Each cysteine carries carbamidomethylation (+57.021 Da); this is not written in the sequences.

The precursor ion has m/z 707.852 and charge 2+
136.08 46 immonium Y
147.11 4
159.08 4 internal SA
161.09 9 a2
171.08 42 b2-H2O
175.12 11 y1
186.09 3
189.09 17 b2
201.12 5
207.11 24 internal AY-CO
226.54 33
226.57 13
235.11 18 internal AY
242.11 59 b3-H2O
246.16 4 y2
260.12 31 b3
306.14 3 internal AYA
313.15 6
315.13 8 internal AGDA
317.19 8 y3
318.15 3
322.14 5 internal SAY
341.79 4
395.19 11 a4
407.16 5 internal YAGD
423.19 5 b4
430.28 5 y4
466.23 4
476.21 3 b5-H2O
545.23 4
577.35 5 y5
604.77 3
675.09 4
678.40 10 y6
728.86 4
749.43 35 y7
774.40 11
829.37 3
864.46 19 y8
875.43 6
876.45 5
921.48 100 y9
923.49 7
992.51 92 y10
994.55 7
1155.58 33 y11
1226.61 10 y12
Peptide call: TSAYAGDATFIAAR
Chance of being right: 99%
Lower-ranked matches: none found
Modifications: none
Explained intensity: 83%
Bond coverage: 12 of 13
Observed mass: 1413.689 Da
Order not fixed by the main ion series: T1-S2

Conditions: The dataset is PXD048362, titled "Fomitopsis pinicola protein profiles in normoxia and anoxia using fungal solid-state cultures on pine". Taxonomy: Fomitopsis pinicola. Digested with trypsin. Instrument used: Orbitrap Exploris 480.